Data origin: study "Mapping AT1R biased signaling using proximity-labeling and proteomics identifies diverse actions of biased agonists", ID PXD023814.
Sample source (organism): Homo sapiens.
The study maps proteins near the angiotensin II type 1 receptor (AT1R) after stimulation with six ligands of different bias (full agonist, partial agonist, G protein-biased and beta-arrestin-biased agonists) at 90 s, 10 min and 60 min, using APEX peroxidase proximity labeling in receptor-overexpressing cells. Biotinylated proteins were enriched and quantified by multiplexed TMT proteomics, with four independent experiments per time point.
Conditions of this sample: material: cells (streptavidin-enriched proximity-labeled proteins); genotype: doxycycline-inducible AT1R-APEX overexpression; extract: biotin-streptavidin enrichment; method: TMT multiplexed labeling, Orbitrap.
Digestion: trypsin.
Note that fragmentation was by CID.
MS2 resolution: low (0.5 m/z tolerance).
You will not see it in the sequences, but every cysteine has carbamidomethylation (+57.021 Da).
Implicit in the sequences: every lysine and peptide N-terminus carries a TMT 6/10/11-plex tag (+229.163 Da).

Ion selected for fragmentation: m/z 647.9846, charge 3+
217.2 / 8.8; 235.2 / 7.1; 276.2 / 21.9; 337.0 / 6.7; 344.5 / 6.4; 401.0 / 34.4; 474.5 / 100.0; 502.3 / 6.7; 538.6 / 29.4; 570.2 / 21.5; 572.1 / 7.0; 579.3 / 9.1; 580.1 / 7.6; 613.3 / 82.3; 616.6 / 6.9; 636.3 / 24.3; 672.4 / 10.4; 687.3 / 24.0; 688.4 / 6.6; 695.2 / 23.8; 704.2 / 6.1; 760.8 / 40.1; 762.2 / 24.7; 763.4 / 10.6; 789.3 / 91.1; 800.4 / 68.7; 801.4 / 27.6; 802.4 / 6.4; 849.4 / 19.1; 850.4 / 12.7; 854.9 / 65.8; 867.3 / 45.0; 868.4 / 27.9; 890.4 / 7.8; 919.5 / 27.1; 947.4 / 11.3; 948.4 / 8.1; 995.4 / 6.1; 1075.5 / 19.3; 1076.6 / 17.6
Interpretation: CPEALFQPSFLGMES [fairly confident]
PTMs: only the fixed ones
Precursor error: +5.4 ppm
Intensity explained: 65%
Bonds covered: 7 of 14
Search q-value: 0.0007
Neutral mass: 1940.932 Da
Matched peaks:
217.2 / 8.8 "?"; 235.2 / 7.1 "y(2)"; 276.2 / 21.9 "?"; 337.0 / 6.7 "?"; 344.5 / 6.4 "?"; 401.0 / 34.4 "b(5) 2+"; 474.5 / 100.0 "b(6) 2+"; 502.3 / 6.7 "?"; 538.6 / 29.4 "b(7) 2+"; 570.2 / 21.5 "?"; 572.1 / 7.0 "?"; 579.3 / 9.1 "?"; 580.1 / 7.6 "?"; 613.3 / 82.3 "?"; 616.6 / 6.9 "?"; 636.3 / 24.3 "?"; 672.4 / 10.4 "?"; 687.3 / 24.0 "b(4)"; 688.4 / 6.6 "b(4) M+1"; 695.2 / 23.8 "?"; 704.2 / 6.1 "?"; 760.8 / 40.1 "b(11) 2+"; 762.2 / 24.7 "?"; 763.4 / 10.6 "?"; 789.3 / 91.1 "b(12) 2+"; 800.4 / 68.7 "b(5)"; 801.4 / 27.6 "b(5) M+1"; 802.4 / 6.4 "?"; 849.4 / 19.1 "y(8)-H2O"; 850.4 / 12.7 "y(8)-H2O M+1"; 854.9 / 65.8 "b(13) 2+"; 867.3 / 45.0 "y(8)"; 868.4 / 27.9 "y(8) M+1"; 890.4 / 7.8 "?"; 919.5 / 27.1 "?"; 947.4 / 11.3 "b(6)"; 948.4 / 8.1 "b(6) M+1"; 995.4 / 6.1 "y(9)"; 1075.5 / 19.3 "b(7)"; 1076.6 / 17.6 "?"